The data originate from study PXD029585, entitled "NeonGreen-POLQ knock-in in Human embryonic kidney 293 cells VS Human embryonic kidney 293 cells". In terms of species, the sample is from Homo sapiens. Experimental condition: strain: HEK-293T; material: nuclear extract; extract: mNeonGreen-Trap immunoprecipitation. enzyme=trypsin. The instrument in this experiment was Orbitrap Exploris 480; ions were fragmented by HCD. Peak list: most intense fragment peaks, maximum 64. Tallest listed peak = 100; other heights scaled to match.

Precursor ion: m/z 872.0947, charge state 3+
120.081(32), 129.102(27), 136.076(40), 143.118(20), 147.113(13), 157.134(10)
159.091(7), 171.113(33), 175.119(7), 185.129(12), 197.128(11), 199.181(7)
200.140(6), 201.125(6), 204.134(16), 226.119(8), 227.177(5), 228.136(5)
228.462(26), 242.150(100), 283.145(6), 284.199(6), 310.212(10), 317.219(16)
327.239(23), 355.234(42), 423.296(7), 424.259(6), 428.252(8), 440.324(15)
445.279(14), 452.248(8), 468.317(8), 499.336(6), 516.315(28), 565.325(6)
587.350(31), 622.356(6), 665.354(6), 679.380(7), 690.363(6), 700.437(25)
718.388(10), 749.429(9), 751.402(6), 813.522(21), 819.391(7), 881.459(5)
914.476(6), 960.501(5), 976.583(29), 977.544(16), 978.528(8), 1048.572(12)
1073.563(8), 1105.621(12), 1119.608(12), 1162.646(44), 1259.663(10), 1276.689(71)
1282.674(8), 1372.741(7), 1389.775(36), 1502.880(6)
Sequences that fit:
  LGCGSFAGSFLEYYAADISYPVRK (90%)
Mods: none | Formula: C121H176N28O35S | Calculated monoisotopic mass: 2613.2574 Da | Error: +1.9 ppm | Matched intensity: 23% | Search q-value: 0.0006 | Taxon: Homo sapiens | Measured neutral mass: 2613.262 Da
Peak labels:
120.081(32) imm(F), 129.102(27) y1-H2O, 136.076(40) imm(Y), 143.118(20) a2, 147.113(13) y1, 157.134(10) unknown
159.091(7) unknown, 171.113(33) b2, 175.119(7) unknown, 185.129(12) unknown, 197.128(11) unknown, 199.181(7) unknown
200.140(6) unknown, 201.125(6) unknown, 204.134(16) unknown, 226.119(8) unknown, 227.177(5) unknown, 228.136(5) unknown
228.462(26) unknown, 242.150(100) unknown, 283.145(6) unknown, 284.199(6) unknown, 310.212(10) unknown, 317.219(16) unknown
327.239(23) unknown, 355.234(42) unknown, 423.296(7) unknown, 424.259(6) unknown, 428.252(8) unknown, 440.324(15) unknown
445.279(14) unknown, 452.248(8) unknown, 468.317(8) unknown, 499.336(6) y4, 516.315(28) unknown, 565.325(6) unknown
587.350(31) unknown, 622.356(6) unknown, 665.354(6) unknown, 679.380(7) unknown, 690.363(6) unknown, 700.437(25) unknown
718.388(10) unknown, 749.429(9) y6, 751.402(6) unknown, 813.522(21) unknown, 819.391(7) unknown, 881.459(5) unknown
914.476(6) unknown, 960.501(5) y8-NH3, 976.583(29) unknown, 977.544(16) y8, 978.528(8) unknown, 1048.572(12) y9
1073.563(8) unknown, 1105.621(12) unknown, 1119.608(12) y10, 1162.646(44) unknown, 1259.663(10) unknown, 1276.689(71) unknown
1282.674(8) y11, 1372.741(7) unknown, 1389.775(36) unknown, 1502.880(6) unknown
Further peaks fit a co-eluting peptide: GLALLNGEYLLAAQLGK/2 at m/z 872.51, with y2 204.134, b3 242.150, y3 317.219, b4 355.234, y4 445.279, b5 468.317, y5 516.315, y6 587.350, y7 700.437, y8 813.522, y9 976.583, y10 1105.621, y11 1162.646, y12 1276.689, y13 1389.775